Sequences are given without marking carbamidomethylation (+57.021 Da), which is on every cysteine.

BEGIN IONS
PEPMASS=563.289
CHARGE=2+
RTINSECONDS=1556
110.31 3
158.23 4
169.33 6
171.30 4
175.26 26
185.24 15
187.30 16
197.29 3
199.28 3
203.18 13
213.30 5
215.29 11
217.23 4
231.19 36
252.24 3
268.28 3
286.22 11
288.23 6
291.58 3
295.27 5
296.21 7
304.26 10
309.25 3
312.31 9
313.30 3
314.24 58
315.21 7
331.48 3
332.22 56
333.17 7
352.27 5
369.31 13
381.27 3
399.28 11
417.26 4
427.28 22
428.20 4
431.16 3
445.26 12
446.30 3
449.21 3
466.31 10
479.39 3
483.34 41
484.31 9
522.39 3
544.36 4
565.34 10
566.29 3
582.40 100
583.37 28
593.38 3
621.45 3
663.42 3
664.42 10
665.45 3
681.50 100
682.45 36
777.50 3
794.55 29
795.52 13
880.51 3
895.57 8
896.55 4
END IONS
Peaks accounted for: {"imm. H": 110.31, "y(1)-NH3": 158.23, "y(1)": 175.26, "a(2)": 203.18, "b(2)": 231.19, "y(2)-NH3": 295.27, "a(3)": 304.26, "y(2)": 312.31, "b(3)-H2O": 314.24, "b(3)": 332.22, "y(3)-NH3": 352.27, "y(3)": 369.31, "a(4)": 417.26, "b(4)-H2O": 427.28, "b(4)-H2O isotope": 428.20, "b(4)": 445.26, "b(4) isotope": 446.30, "y(4)-NH3": 466.31, "y(4)": 483.34, "y(4) isotope": 484.31, "b(5)": 544.36, "y(5)-NH3": 565.34, "y(5)-NH3 isotope": 566.29, "y(5)": 582.40, "y(5) isotope": 583.37, "y(6)-H2O": 663.42, "y(6)-NH3": 664.42, "y(6)-NH3 isotope": 665.45, "y(6)": 681.50, "y(6) isotope": 682.45, "y(7)-NH3": 777.50, "y(7)": 794.55, "y(7) isotope": 795.52, "y(8)": 895.57, "y(8) isotope": 896.55}
Assignment: DDTLVVNGHR
Probability: 0.99
Molecular formula: C46H76N16O17 | Intensity explained: 81% | Protein: Glyceraldehyde-3-phosphate dehydrogenase, glycosomal (P22512) | Residues: 75-84 | Measured neutral mass: 1124.563 Da | Residues the ladder does not order: none

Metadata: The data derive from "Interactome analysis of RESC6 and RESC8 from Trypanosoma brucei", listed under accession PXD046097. The sample comes from Trypanosoma brucei. Conditions of this sample: strain: procyclic form 29-13; material: mitochondrial extract; extract: streptavidin pulldown of biotinylated proteins; genotype: parental (no TurboID). Peptides were produced with trypsin as the protease. Fragment spectra were generated by HCD and measured on Orbitrap Fusion Lumos. Fragment masses are of low resolution, good to about 0.5 m/z.